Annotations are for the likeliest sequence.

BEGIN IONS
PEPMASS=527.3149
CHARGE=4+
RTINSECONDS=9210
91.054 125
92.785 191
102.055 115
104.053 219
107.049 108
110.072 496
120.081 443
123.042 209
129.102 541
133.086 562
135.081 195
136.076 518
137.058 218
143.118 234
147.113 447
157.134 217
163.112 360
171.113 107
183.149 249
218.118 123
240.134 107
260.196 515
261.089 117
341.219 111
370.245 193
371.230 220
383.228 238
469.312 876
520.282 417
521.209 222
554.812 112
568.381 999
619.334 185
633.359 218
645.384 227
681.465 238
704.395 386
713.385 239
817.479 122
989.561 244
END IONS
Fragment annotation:
y1 +K	147.11
y2 +I	260.20
y4 +ME	520.28
y5 +L	633.36
y6 +A	704.40
y7 +L	817.48
y9 +TA	989.56
y13^2	713.39
b3 +KQL	370.25
b4 +V	469.31
b5 +V	568.38
b6 +L	681.47
b12^2	645.38
y1-H2O	129.10
y3-H2O	371.23
y10-H2O^2	554.81
y11-H2O^2	619.33
b2-NH3	240.13
b2-H2O^2	120.08
int AV-CO	143.12
int AV	171.11
int ME	261.09
int QLV	341.22
imm. E	102.06
imm. M	104.05
imm. H	110.07
Likeliest peptide: KQLVVLAVEHTALALMEIK (firm, 99%)
Modifications: none
Calculated mass: 2105.2282 Da
Precursor mass error: +1.1 ppm
From protein: Growth arrest-specific protein 6 (GAS6, Q14393)
Neutral mass: 2105.230 Da

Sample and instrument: Sample origin: Homo sapiens. Digestion was done with trypsin. The spectra were recorded with HCD fragmentation.